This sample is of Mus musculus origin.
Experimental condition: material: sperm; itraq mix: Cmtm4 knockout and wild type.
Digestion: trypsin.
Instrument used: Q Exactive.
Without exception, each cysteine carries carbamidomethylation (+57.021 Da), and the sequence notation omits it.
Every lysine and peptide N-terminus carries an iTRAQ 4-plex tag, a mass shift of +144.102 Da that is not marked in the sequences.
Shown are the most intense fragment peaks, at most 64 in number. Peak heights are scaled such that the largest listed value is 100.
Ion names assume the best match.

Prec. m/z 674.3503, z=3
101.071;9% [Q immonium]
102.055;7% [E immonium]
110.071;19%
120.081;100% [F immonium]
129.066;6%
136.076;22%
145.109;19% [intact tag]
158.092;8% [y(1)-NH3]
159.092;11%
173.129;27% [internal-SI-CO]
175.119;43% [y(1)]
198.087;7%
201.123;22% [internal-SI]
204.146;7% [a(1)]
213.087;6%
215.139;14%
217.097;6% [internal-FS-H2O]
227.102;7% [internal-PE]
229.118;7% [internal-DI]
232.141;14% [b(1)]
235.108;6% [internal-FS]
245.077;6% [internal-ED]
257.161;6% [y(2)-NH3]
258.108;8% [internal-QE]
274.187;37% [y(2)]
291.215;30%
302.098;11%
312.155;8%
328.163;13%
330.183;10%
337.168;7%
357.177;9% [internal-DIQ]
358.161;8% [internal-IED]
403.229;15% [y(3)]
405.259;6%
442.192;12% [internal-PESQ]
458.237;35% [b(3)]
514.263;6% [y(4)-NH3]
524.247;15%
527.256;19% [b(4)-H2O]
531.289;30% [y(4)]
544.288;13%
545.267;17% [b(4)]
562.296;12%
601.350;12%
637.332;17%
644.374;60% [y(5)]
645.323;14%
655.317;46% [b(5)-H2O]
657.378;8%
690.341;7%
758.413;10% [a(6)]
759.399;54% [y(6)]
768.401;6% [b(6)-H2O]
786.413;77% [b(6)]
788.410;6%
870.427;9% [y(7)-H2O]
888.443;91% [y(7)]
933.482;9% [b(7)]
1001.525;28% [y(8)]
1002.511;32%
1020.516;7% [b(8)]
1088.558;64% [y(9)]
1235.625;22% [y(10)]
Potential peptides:
* SPESQLFSIEDIQEVR 0.99
Calculated mass: 2020.0235 Da | Precursor error: +2.8 ppm | Intensity explained: 76% | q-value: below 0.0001 | Protein match: 1-phosphatidylinositol 4,5-bisphosphate phosphodiesterase delta-1 (Plcd1, Q8R3B1) | Residues: 61-76 | Observed mass: 2020.029 Da | Order not shown by the fragments: P2-E3, Q5-L6